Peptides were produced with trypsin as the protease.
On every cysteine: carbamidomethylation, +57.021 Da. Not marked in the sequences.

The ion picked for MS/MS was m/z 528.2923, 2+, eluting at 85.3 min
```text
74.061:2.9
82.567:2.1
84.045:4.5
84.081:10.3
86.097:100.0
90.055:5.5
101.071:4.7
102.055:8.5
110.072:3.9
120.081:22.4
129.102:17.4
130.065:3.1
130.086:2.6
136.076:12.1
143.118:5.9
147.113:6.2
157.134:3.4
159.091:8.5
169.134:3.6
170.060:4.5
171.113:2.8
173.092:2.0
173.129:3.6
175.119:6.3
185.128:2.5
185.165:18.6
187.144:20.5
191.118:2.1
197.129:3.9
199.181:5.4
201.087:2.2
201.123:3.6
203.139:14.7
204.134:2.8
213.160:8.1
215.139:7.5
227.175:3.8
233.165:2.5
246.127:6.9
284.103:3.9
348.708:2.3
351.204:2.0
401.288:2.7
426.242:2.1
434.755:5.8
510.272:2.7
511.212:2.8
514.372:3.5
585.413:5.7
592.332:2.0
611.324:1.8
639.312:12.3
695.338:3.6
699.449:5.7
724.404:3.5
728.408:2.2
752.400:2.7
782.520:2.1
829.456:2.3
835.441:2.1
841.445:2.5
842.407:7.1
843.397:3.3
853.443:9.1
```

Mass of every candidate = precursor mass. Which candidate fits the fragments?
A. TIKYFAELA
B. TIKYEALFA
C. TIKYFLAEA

TIKYFAELA, labeled A.

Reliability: near certain, 98%
Annotation:
90.055,y1
203.139,y2
841.445,y7
215.139,b2
724.404,b6
853.443,b7
185.128,y2-H2O
695.338,y6-H2O
197.129,b2-H2O
835.441,b7-H2O
74.061,a1
187.144,a2
173.092,internal-AE-CO
201.087,internal-AE
510.272,internal-KYFA
84.045,Imm-E-H2O
84.081,Imm-K-NH3
86.097,Imm-L/I
102.055,Imm-E
120.081,Imm-F
136.076,Imm-Y